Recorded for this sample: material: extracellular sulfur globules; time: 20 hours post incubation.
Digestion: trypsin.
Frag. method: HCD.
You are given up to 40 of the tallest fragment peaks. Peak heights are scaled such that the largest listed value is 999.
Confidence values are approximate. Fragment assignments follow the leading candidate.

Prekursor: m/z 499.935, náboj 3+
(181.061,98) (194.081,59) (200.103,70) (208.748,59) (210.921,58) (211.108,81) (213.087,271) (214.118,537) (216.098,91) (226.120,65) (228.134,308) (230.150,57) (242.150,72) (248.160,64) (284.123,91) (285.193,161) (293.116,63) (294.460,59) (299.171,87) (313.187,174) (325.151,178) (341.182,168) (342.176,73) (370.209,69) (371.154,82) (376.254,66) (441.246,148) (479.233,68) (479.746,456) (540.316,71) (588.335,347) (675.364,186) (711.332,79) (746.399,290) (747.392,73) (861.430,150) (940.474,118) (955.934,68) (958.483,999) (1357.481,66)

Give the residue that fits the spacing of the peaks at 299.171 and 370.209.
Delta = 71.038; match: alanine (A) (residue mass 71.037).

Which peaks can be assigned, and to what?
y2 +TK = 248.160, y3 +K = 376.254, y5 +PD = 588.335, y6 +S = 675.364, y7 +A = 746.399, y8 +D = 861.430, y9 +P = 958.483, y9²⁺ = 479.746, b2 +VQ = 228.134, b3 +A = 299.171, b4 +A = 370.209, b5 +A = 441.246, b6 +V = 540.316, y2-H2O = 230.150, y9-H2O = 940.474, b2-NH3 = 211.108, int QA = 200.103, int PD = 213.087, int AAA = 214.118, int AAV = 242.150, int PDA = 284.123, int AAAV = 313.187, int PDK = 341.182, int QAAA = 342.176, int PDAS = 371.154

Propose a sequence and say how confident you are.
  VQAAAVPDASPDKTK, probability 0.99

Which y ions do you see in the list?
y2, y3, y5, y6, y7, y8 and y9.